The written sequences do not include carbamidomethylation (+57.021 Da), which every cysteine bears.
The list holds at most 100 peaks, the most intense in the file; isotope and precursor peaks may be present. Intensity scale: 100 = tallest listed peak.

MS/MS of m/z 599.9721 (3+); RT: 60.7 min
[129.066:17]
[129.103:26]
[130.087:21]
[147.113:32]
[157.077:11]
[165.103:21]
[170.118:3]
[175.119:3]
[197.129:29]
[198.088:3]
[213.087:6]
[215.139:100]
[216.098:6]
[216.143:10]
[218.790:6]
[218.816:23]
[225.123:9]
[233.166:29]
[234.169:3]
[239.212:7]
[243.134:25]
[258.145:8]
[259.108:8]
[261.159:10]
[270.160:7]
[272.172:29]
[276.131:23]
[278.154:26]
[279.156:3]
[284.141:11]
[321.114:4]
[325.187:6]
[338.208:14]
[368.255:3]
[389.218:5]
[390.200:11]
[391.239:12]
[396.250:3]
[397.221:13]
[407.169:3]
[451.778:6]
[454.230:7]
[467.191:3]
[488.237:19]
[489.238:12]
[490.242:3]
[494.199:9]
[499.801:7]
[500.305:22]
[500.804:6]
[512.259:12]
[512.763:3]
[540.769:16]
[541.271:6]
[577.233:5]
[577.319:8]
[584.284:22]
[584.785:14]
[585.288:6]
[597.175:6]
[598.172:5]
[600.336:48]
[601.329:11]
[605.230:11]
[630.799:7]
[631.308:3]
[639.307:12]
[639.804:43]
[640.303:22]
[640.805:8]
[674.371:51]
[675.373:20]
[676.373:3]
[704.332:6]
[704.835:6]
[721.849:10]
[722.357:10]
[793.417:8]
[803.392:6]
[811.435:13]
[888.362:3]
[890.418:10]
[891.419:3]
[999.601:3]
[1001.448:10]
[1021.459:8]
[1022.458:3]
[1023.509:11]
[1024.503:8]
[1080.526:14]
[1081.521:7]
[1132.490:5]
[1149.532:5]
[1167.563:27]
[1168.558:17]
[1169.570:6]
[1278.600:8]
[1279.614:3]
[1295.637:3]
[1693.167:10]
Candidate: EILFQSGPDHPWLMK
How sure: 99%
Chemical formula: C84H124N20O22S; Calculated mass: 1796.8920 Da; Mass error: +1.4 ppm; Residues the ladder does not order: E1-I2, F4-Q5, P8-D9
Annotation: 215.139 (a2) | 674.371 (y5) | 639.804 (y11-NH3++) | 147.113 (y1) | 233.166 (LF-CO internal) | 1167.563 (y10) | 129.103 (y1-H2O) | 278.154 (y2) | 243.134 (b2) | 640.303 (y11-NH3++ iso1) | 584.284 (y10++) | 130.087 (y1-NH3) | 675.373 (y5 iso1) | 1168.558 (y10 iso1) | 540.769 (y9++) | 1080.526 (y9) | 584.785 (y10++ iso1) | 338.208 (b3-H2O) | 811.435 (y6) | 397.221 (PWL internal) | 391.239 (y3) | 639.307 (y11-H2O++) | 512.259 (y8++) | 1023.509 (y8) | 284.141 (PW internal) | 721.849 (y12++) | 722.357 (y12++ iso1) | 261.159 (LF internal) | 216.143 (a2 iso1) | 225.123 (b2-H2O) | 1278.600 (y11-NH3) | 1024.503 (y8 iso1) | 640.805 (y11-NH3++ iso2) | 577.319 (y4) | 1081.521 (y9 iso1) | 704.835 (b12++ iso1) | 216.098 (QS internal) | 213.087 (PD internal) | 585.288 (y10++ iso2) | 704.332 (b12++) | 1169.570 (y10 iso2) | 541.271 (y9++ iso1) | 389.218 (LFQ internal) | 279.156 (y2 iso1) | 512.763 (y8++ iso1) | 407.169 (GPDH internal) | 676.373 (y5 iso2) | 198.088 (QS-H2O internal) | 234.169 (LF-CO internal iso1)

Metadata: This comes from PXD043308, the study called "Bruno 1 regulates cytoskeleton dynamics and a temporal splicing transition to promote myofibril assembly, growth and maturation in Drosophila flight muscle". Organism of origin: Drosophila melanogaster. The sample: material: flight muscle. The peptides come from proteins digested with trypsin. MS instrument: Q Exactive HF | fragmentation: HCD.